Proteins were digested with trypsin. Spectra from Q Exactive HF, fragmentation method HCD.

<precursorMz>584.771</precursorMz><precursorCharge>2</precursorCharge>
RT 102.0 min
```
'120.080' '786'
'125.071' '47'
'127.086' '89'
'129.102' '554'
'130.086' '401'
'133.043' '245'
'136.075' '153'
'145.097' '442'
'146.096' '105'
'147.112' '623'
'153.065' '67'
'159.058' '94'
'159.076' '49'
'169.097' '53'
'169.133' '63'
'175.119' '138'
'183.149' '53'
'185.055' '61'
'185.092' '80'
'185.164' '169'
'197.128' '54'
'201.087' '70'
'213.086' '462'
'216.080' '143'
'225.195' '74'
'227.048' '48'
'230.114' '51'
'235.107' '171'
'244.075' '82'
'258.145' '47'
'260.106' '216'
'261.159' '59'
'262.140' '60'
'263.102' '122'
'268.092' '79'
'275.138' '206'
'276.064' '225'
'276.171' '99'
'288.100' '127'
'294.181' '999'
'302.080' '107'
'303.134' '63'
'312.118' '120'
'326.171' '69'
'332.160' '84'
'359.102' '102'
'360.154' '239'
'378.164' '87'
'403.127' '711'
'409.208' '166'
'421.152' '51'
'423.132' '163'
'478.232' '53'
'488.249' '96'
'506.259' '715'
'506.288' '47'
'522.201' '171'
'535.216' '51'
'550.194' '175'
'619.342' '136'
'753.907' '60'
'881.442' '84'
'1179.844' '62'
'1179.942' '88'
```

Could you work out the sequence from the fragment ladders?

The precursor has m/z 584.771 and charge 2+, which gives a neutral mass of 1167.527 Da.

Reading the y ions from the C-terminus, with water plus a proton (19.018) as the start:
y1 147.112: +128.094 = K
y2 294.181: +147.069 = F
y3 409.208: +115.027 = D
y4 506.259: +97.051 = P
y5 619.342: +113.083 = L/I
y7 881.442: +262.100 = a gap, perhaps D + F, or M + M
MH+ exceeds the last y ion by 287.09, corresponding to a stretch that the mass alone does not identify

b series, N-terminal end first, starting from the mass of a proton (1.007):
b(n) 288.100: +287.093 = a stretch that the mass alone does not identify
b(n) 403.127: +115.027 = D
b(n) 550.194: +147.067 = F

These steps get as far as [287.093 Da]DFLPDFK, leaving the gaps open. Mass does not tell L from I, so L stands for either.

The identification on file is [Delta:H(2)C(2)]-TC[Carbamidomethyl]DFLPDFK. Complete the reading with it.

[Delta:H(2)C(2)]-TC[Carbamidomethyl] weighs 287.094, for the gap of 287.093.
Peptide mass: 1167.527 Da (calculated).

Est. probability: 90%
Ions assigned:
  120.080 F immonium
  129.102 y1-H2O
  130.086 y1-NH3
  133.043 C(cam) immonium
  147.112 y1
  185.092 internal-PD-CO
  213.086 internal-PD
  235.107 internal-DF-CO
  260.106 a2
  261.159 internal-FL
  263.102 internal-DF
  276.064 internal-C[Carbamidomethyl]D
  276.171 y2-H2O
  288.100 b2
  294.181 y2
  326.171 internal-LPD
  360.154 internal-PDF
  403.127 b3
  409.208 y3
  423.132 internal-C[Carbamidomethyl]DF
  488.249 y4-H2O
  506.259 y4
  522.201 a4
  550.194 b4
  619.342 y5
  881.442 y7